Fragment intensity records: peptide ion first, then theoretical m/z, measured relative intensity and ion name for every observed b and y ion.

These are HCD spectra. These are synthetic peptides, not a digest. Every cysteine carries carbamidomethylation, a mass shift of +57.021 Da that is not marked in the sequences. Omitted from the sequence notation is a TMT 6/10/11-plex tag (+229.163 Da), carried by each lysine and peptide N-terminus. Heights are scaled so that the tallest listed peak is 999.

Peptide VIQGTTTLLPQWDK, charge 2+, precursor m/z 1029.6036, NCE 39
329.239: 849 (b1);
376.276: 799 (y1);
442.323: 370 (b2);
491.303: 190 (y2);
570.381: 280 (b3);
627.403: 100 (b4);
677.382: 210 (y3);
728.450: 110 (b5);
805.441: 60 (y4);
829.498: 140 (b6);
902.493: 999 (y5);
930.546: 270 (b7);
1015.577: 200 (y6);
1043.630: 270 (b8);
1128.661: 60 (y7);
1156.714: 250 (b9);
1229.709: 50 (y8);
1488.826: 50 (y11)

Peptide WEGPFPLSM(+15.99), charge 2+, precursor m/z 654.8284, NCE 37
166.053: 270 (y1);
253.085: 509 (y2);
366.169: 30 (y3);
416.250: 130 (b1);
463.222: 230 (y4);
545.292: 270 (b2);
602.314: 380 (b3);
699.366: 100 (b4);
846.435: 999 (b5);
943.488: 50 (b6);
1056.572: 120 (b7);
1143.604: 30 (b8)

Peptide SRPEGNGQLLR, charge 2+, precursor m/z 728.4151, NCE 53
175.119: 999 (y1);
288.203: 90 (y2);
317.202: 280 (b1);
401.287: 50 (y3);
435.735: 70 (b6^2+);
464.246: 60 (b7^2+);
473.303: 80 (b2);
528.275: 60 (b8^2+);
586.367: 50 (y5);
699.399: 70 (b4);
756.420: 40 (b5);
757.432: 140 (y7);
927.485: 140 (b7);
983.527: 90 (y9);
1055.543: 40 (b8)